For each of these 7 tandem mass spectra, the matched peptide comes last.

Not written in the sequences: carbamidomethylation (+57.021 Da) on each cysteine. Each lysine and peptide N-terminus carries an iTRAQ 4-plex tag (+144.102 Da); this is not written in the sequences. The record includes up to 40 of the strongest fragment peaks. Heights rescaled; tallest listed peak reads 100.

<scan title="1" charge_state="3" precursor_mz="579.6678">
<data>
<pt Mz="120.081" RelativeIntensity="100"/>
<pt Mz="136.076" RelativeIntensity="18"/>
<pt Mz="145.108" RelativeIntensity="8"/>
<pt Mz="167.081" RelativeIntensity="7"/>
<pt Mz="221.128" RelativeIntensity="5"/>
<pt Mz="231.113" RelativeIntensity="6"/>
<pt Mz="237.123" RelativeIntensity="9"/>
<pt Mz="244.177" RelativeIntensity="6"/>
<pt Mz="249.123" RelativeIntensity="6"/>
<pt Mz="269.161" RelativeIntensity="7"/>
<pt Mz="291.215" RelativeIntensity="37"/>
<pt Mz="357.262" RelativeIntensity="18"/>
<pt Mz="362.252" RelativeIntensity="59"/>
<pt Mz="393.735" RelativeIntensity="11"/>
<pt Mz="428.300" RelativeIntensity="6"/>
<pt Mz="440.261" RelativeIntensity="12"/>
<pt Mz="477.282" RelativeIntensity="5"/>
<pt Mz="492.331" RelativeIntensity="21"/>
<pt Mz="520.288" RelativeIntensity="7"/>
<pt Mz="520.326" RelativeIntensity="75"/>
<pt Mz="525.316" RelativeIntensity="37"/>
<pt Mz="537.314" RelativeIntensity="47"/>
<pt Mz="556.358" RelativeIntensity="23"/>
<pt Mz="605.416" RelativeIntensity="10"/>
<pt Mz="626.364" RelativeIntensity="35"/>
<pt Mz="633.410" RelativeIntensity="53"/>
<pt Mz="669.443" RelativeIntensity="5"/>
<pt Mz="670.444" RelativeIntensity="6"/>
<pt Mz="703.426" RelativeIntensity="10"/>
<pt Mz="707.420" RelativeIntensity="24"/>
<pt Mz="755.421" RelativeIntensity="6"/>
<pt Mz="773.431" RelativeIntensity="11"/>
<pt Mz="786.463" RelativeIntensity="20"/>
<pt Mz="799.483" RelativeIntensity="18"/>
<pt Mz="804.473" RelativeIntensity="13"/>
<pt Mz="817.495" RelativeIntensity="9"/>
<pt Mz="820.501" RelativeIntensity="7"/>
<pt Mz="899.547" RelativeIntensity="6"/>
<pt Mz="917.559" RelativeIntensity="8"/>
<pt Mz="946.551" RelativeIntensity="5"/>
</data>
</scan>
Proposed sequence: VLYLPSFFTYAK (very strong, 99%)
Modifications: only the fixed ones
Calculated mass: 1735.9793 Da
Mass error: +1.3 ppm
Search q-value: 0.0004
Order not shown by the fragments: P5-S6
Identified fragments:
ion	m/z
F immonium	120.081
Y immonium	136.076
intact tag	145.108
FT-CO internal	221.128
FT-H2O internal	231.113
b1	244.177
FT internal	249.123
y1	291.215
b2	357.262
y2	362.252
a3	492.331
b3	520.326
y3	525.316
a4	605.416
y4	626.364
b4	633.410
y5-H2O	755.421
y5	773.431
b6-H2O	799.483
b6	817.495
b7-H2O	946.551

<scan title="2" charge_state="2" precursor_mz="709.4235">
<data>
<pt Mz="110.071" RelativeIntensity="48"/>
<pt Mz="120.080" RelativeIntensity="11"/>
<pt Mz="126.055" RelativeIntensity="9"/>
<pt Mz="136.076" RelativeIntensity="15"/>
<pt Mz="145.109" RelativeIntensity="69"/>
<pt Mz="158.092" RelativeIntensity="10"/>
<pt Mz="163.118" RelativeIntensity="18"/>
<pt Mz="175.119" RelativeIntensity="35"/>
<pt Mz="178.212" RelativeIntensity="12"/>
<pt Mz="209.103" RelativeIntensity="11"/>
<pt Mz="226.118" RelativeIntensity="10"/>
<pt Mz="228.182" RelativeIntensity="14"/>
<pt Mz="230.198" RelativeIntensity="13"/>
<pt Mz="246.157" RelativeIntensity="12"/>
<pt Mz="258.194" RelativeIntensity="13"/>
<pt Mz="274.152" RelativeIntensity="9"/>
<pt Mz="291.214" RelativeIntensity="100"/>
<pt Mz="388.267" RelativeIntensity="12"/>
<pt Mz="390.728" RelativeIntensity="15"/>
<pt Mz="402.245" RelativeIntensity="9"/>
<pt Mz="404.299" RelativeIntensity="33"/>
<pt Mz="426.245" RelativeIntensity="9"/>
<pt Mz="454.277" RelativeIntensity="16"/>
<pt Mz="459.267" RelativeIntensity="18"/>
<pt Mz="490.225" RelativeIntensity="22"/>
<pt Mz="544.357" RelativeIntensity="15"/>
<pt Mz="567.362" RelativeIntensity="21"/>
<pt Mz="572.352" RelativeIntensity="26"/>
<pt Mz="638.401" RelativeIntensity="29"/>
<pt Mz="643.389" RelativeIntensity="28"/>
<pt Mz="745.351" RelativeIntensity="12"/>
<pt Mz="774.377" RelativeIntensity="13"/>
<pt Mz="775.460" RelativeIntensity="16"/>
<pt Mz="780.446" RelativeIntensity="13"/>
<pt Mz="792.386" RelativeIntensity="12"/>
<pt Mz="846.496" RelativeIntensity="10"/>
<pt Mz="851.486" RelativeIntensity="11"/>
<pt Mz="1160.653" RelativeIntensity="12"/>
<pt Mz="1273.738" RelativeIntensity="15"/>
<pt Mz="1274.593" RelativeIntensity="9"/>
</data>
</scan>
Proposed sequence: IGSGLAHAYIK (very strong, 99%)
Modifications: only the fixed ones
Calculated mass: 1416.8333 Da
Mass error: -0.6 ppm
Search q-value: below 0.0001
Order not shown by the fragments: G2-S3
Identified fragments:
ion	m/z
H immonium	110.071
Y immonium	136.076
intact tag	145.109
AH internal	209.103
a1	230.198
b1	258.194
y1	291.214
b7++	390.728
b3	402.245
y2	404.299
b8++	426.245
b4	459.267
a5	544.357
y3	567.362
b5	572.352
y4	638.401
b6	643.389
y5	775.460
b7	780.446
y6	846.496
b8	851.486
y10	1160.653

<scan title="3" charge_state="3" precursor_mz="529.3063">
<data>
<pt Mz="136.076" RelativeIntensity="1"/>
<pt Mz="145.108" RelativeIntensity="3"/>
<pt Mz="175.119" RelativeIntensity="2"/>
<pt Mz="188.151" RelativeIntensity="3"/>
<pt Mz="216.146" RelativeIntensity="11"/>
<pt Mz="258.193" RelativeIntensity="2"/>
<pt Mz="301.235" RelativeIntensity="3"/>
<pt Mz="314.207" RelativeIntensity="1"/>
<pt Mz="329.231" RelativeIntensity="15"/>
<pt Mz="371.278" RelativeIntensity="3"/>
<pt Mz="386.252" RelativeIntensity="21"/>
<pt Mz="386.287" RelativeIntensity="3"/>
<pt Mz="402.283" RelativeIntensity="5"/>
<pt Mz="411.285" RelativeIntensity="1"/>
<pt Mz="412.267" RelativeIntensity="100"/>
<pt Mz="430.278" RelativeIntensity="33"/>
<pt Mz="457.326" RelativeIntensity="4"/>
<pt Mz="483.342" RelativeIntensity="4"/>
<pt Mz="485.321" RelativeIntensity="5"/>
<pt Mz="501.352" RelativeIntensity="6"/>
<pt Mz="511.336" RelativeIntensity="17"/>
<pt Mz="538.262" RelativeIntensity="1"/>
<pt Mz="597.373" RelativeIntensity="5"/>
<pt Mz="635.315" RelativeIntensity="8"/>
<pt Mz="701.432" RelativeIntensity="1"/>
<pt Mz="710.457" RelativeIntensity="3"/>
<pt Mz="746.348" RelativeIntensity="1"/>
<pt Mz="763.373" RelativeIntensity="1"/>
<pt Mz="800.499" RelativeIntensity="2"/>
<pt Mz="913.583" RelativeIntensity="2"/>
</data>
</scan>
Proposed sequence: LLPELLQPYAER (strong, 90%)
Modifications: only the fixed ones
Calculated mass: 1584.8997 Da
Mass error: -1.7 ppm
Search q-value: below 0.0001
Order not shown by the fragments: P3-E4, Y9-E11
Identified fragments:
ion	m/z
Y immonium	136.076
intact tag	145.108
y1	175.119
b1	258.193
b2	371.278
y4	538.262
b4	597.373
y5	635.315
b5	710.457
y6-NH3	746.348
y6	763.373

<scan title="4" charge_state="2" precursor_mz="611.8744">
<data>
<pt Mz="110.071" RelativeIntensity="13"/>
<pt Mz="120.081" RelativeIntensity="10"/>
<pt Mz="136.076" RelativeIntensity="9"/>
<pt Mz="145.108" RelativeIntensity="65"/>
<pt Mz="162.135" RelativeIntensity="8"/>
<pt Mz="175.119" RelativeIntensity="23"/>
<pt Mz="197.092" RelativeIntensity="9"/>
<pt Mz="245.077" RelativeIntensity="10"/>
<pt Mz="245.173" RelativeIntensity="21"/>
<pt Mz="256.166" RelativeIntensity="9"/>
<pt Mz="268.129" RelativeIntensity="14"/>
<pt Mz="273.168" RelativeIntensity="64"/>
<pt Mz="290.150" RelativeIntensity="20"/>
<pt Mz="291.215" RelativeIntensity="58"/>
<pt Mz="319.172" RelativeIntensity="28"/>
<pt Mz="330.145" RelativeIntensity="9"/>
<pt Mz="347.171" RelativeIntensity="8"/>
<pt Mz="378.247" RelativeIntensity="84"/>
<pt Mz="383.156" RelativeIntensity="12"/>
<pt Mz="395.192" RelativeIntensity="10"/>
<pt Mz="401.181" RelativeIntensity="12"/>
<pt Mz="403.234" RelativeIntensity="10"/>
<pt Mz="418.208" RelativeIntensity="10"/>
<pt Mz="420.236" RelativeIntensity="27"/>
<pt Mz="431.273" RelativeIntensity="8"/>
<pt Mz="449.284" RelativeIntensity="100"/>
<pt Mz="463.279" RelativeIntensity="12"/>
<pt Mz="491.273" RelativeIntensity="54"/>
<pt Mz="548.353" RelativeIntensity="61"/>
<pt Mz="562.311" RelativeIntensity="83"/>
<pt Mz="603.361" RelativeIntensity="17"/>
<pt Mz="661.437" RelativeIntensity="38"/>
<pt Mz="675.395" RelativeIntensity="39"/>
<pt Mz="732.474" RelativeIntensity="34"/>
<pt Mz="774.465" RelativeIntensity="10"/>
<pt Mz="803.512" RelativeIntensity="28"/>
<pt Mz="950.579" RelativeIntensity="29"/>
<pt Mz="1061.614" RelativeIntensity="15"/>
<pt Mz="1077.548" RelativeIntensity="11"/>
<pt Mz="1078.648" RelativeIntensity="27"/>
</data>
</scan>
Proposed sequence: QFAALVASK (very strong, 99%)
Modifications: only the fixed ones
Calculated mass: 1221.7325 Da
Mass error: +1.4 ppm
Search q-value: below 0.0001
Order not shown by the fragments: none
Identified fragments:
ion	m/z
F immonium	120.081
intact tag	145.108
a1	245.173
AAL internal	256.166
b1	273.168
FAA internal	290.150
y1	291.215
y2	378.247
FAAL internal	403.234
b2	420.236
y3-H2O	431.273
y3	449.284
a3	463.279
b3	491.273
y4	548.353
b4	562.311
precursor-NH3++	603.361
y5	661.437
b5	675.395
y6	732.474
b6	774.465
y7	803.512
y8	950.579

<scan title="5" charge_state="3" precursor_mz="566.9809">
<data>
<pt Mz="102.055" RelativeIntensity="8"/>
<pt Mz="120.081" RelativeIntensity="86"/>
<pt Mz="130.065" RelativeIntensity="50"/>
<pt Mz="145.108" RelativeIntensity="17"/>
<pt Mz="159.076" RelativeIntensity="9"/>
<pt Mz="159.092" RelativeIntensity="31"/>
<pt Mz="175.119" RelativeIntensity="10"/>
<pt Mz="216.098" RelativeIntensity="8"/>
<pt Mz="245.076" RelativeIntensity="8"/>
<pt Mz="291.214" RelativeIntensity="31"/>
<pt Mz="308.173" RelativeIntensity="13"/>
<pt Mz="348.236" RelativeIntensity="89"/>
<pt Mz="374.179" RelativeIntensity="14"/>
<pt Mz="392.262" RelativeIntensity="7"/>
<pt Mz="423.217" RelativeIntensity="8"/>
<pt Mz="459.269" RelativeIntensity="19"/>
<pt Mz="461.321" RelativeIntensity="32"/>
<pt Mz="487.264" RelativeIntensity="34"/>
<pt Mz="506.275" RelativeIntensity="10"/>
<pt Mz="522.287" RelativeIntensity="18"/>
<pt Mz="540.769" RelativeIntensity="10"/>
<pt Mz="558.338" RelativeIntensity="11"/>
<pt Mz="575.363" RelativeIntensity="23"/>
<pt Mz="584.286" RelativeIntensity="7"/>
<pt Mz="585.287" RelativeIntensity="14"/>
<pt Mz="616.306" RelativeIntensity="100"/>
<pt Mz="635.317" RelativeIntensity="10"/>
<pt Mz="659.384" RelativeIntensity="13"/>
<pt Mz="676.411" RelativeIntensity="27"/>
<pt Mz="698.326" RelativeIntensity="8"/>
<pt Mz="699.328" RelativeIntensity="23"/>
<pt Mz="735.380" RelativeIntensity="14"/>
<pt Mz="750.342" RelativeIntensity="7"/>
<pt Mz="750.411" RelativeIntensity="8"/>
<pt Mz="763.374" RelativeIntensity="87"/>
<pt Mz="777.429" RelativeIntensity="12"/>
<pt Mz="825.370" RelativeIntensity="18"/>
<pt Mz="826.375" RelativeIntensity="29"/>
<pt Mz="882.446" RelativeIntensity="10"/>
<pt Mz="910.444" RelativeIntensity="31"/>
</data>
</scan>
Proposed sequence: DNLEFFLTNLGK (very strong, 99%)
Modifications: only the fixed ones
Calculated mass: 1697.9232 Da
Mass error: -1.4 ppm
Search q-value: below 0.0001
Order not shown by the fragments: D1-N2
Identified fragments:
ion	m/z
E immonium	102.055
F immonium	120.081
intact tag	145.108
TN internal	216.098
y1	291.214
y2	348.236
b2	374.179
a3	459.269
y3	461.321
b3	487.264
y4-NH3	558.338
y4	575.363
b4	616.306
y5-NH3	659.384
y5	676.411
a5	735.380
b5	763.374
a6	882.446
b6	910.444

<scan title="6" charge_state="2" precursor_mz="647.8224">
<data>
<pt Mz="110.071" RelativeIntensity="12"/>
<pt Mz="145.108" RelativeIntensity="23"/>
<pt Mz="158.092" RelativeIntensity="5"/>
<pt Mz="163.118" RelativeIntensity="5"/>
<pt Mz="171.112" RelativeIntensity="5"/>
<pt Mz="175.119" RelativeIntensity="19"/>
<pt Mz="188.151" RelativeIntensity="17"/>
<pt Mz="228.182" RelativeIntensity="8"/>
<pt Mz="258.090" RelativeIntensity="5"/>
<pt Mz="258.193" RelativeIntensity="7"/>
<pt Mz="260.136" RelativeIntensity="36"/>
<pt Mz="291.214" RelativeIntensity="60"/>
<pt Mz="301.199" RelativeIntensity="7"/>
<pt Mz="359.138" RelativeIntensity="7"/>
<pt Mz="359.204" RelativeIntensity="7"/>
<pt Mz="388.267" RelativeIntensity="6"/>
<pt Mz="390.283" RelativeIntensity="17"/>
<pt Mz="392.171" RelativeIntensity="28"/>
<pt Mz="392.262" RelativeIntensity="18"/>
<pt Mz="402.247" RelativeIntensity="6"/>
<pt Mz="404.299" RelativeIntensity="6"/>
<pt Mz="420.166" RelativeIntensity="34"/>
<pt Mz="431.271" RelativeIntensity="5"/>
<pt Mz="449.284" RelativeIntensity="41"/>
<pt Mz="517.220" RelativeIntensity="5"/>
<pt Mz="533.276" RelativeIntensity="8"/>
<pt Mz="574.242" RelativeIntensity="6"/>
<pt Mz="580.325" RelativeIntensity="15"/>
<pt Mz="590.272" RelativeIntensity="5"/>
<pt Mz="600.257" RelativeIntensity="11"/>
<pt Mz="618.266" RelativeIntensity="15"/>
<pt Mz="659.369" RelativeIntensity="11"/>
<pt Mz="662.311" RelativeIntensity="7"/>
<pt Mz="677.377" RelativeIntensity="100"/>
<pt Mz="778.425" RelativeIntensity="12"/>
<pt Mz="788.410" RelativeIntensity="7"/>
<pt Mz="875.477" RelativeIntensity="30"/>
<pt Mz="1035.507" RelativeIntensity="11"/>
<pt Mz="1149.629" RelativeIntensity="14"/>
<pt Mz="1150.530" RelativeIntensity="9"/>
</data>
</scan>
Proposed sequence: DCPTPMGTK (very strong, 99%)
Modifications: only the fixed ones
Calculated mass: 1293.6301 Da
Mass error: +0.1 ppm
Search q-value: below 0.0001
Order not shown by the fragments: none
Identified fragments:
ion	m/z
intact tag	145.108
CP internal	258.090
b1	260.136
y1	291.214
CPT internal	359.138
a2	392.171
y2	392.262
b2	420.166
y3-H2O	431.271
y3	449.284
b3	517.220
y4	580.325
a4	590.272
b4-H2O	600.257
b4	618.266
y5-H2O	659.369
y5	677.377
y6	778.425
y7	875.477
y8	1035.507

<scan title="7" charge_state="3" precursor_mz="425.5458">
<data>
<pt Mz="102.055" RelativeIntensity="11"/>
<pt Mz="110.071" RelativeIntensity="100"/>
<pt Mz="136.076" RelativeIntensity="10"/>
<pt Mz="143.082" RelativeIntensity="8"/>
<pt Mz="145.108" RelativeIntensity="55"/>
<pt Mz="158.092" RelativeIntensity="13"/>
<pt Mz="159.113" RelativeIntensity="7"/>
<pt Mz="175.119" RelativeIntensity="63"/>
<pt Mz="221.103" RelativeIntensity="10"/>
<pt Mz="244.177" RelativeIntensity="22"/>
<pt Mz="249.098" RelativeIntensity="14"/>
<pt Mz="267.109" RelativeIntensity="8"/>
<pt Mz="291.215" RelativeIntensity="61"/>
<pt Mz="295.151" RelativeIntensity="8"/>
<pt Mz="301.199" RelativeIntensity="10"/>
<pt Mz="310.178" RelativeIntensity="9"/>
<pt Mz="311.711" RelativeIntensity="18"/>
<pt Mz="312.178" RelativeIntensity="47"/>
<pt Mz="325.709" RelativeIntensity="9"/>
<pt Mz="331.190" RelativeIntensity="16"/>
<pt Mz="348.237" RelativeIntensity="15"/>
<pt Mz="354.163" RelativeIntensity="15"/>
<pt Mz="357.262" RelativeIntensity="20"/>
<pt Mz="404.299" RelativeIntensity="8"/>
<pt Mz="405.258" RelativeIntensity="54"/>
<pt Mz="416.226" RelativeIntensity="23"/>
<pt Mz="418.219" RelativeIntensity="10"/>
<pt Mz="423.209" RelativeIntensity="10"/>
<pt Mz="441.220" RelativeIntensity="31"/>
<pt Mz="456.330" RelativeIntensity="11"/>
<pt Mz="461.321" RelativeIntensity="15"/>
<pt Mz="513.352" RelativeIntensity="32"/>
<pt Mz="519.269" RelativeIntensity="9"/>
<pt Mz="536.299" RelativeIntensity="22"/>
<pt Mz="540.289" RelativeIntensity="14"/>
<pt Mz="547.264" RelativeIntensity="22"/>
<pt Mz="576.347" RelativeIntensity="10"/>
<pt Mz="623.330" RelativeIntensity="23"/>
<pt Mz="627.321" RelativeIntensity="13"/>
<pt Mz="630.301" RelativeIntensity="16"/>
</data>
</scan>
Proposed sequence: WSETSVEHR (very strong, 99%)
Modifications: only the fixed ones
Calculated mass: 1273.6173 Da
Mass error: -1.4 ppm
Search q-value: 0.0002
Order not shown by the fragments: none
Identified fragments:
ion	m/z
E immonium	102.055
H immonium	110.071
intact tag	145.108
y1-NH3	158.092
y1	175.119
EH-H2O internal	249.098
EH internal	267.109
y2-NH3	295.151
y2	312.178
b1	331.190
b2	418.219
y3-H2O	423.209
y3	441.220
a3	519.269
y4	540.289
b3	547.264
y5	627.321
b4-H2O	630.301

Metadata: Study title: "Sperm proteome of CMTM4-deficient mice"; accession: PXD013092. The sample derives from Mus musculus. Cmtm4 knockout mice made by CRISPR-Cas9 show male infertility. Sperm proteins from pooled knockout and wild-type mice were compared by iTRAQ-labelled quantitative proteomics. Sample details: material: sperm; itraq mix: Cmtm4 knockout and wild type. Cleaved with trypsin. Acquisition instrument: Q Exactive.